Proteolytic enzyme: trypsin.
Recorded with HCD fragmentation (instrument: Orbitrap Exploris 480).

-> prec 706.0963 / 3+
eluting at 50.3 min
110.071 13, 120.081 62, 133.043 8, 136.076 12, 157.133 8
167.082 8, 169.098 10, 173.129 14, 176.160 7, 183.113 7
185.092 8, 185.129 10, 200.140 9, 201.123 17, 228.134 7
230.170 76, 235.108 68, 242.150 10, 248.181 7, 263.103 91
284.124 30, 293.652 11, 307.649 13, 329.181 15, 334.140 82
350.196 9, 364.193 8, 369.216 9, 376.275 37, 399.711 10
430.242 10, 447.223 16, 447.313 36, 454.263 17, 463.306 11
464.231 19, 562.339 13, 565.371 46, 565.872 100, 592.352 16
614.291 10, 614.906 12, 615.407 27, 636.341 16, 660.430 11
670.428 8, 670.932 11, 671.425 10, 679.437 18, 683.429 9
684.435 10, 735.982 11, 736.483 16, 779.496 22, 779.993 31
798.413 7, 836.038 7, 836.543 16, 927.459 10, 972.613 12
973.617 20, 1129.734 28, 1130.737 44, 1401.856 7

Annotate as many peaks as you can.
376.28 y1 +K(tmt), 447.31 y2 +A, 562.34 y3 +D, 1129.73 y6 +PLK(tmt), 565.37 y6++, 614.91 y7++ +V, 263.10 b2 +DF, 334.14 b3 +A, 447.22 b4 +L, 235.11 a2, 329.18 internal SLQ, 683.43 internal PLK(tmt)D, 120.08 imm. F, 230.17 whole tag

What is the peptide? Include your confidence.
DFALLSLQVPLK(tmt)DAK(tmt) (99%)

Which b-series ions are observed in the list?
b2, b3 and b4.

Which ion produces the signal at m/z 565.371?
The ion observed at m/z 565.371 is y6++. It represents the last 6 residues (PLKDAK), charge 2+.